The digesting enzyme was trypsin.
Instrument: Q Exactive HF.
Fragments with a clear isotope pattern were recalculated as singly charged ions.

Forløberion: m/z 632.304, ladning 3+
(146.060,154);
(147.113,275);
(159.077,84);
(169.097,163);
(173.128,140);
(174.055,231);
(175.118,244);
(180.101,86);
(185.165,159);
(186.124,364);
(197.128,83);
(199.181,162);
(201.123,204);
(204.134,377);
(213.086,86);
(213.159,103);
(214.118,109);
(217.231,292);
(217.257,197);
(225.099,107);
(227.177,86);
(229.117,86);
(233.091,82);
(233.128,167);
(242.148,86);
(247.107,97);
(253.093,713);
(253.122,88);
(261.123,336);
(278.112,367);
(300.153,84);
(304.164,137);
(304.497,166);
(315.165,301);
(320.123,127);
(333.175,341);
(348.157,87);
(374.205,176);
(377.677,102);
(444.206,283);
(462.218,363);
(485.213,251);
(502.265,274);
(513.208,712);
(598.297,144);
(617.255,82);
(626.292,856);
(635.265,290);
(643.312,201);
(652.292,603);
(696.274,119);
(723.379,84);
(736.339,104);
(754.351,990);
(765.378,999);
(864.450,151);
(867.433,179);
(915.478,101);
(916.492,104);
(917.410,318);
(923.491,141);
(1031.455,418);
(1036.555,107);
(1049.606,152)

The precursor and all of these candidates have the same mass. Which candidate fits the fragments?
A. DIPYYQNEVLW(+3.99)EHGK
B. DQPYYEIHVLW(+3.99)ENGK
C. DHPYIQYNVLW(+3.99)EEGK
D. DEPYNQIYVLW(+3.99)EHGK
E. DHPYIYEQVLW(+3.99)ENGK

(C)
Matched b and y ions: 4 for A, 2 for B, 14 for C, 2 for D and 5 for E.

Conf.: strong
Matched peaks:
m/z 147.113: y1
m/z 204.134: y2
m/z 333.175: y3
m/z 462.218: y4
m/z 652.292: y5
m/z 765.378: y6
m/z 864.450: y7
m/z 253.093: b2
m/z 513.208: b4
m/z 626.292: b5
m/z 754.351: b6
m/z 377.677: b6 2+
m/z 917.410: b7
m/z 1031.455: b8
m/z 186.124: y2-H2O
m/z 315.165: y3-H2O
m/z 444.206: y4-H2O
m/z 635.265: y5-NH3
m/z 736.339: b6-H2O
m/z 225.099: a2
m/z 485.213: a4
m/z 598.297: a5
m/z 185.165: int(VL-CO)
m/z 213.159: int(VL)
m/z 214.118: int(NV)
m/z 233.128: int(PY-CO)
m/z 242.148: int(IQ)
m/z 261.123: int(PY)
m/z 278.112: int(YN)
m/z 304.164: int(LW(+3.99))
m/z 320.123: int(W(+3.99)E)
m/z 374.205: int(PYI)
m/z 502.265: int(PYIQ)